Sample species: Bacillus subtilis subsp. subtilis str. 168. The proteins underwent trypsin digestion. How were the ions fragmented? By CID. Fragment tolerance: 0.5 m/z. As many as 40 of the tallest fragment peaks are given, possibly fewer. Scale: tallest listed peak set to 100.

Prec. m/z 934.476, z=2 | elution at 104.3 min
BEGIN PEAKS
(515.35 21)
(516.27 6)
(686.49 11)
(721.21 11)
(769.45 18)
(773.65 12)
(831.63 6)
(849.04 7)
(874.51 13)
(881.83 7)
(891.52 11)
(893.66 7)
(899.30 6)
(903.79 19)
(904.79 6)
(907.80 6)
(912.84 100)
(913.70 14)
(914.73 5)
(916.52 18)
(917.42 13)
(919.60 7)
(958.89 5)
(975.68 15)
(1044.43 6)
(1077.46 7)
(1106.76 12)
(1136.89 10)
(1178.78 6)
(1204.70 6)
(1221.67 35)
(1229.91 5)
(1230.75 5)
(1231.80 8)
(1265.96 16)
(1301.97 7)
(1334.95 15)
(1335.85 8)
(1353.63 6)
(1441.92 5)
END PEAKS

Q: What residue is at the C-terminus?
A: K, that is, lysine.

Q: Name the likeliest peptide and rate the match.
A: {"EGAYLIDMTTSK[+43.0058]PSLAK": "90%"}

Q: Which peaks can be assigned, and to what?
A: 515.35: y5, 686.49: y6, 769.45: b14++, 773.65: y7, 874.51: y8, 893.66: b8, 975.68: y9, 1077.46: b10-H2O, 1106.76: y10, 1204.70: y11-NH3, 1221.67: y11, 1334.95: y12, 1353.63: b12